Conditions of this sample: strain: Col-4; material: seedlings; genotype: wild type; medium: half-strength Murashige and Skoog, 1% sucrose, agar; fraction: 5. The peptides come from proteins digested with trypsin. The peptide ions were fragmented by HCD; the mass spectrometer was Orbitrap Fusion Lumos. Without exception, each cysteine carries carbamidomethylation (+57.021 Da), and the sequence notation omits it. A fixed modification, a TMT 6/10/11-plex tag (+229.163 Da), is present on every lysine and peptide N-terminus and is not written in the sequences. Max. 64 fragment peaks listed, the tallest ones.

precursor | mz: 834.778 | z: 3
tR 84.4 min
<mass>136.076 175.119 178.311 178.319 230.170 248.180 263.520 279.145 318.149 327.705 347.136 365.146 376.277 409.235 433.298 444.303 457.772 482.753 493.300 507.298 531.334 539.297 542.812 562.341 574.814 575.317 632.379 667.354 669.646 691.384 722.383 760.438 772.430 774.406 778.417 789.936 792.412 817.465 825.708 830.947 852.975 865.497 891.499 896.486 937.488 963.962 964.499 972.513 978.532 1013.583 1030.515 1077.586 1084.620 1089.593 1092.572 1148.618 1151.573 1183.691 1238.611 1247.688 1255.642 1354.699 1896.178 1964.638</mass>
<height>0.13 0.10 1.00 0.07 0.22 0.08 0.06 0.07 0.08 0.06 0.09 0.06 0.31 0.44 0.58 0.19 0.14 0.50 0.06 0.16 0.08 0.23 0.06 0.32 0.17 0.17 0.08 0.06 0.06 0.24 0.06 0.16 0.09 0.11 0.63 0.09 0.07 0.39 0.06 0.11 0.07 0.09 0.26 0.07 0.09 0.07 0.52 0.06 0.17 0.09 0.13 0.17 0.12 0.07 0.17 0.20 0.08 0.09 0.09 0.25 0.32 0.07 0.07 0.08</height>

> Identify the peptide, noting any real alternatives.
TISTQGM(ox)LAVYNSLSEEGK
Reliability: firm

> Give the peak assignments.
136.076,imm(Y)
230.170,whole tag
318.149,internal-GM(ox)L
347.136,internal-YNS-H2O
365.146,internal-YNS
376.277,y1
433.298,y2
444.303,b2
531.334,b3
562.341,y3
632.379,b4
691.384,y4
760.438,b5
778.417,y5
817.465,b6
891.499,y6
964.499,b7
978.532,y7
1013.583,b8-CH4SO
1077.586,b8
1084.620,b9-CH4SO
1092.572,y8
1148.618,b9
1183.691,b10-CH4SO
1238.611,y9-NH3
1247.688,b10
1255.642,y9
1354.699,y10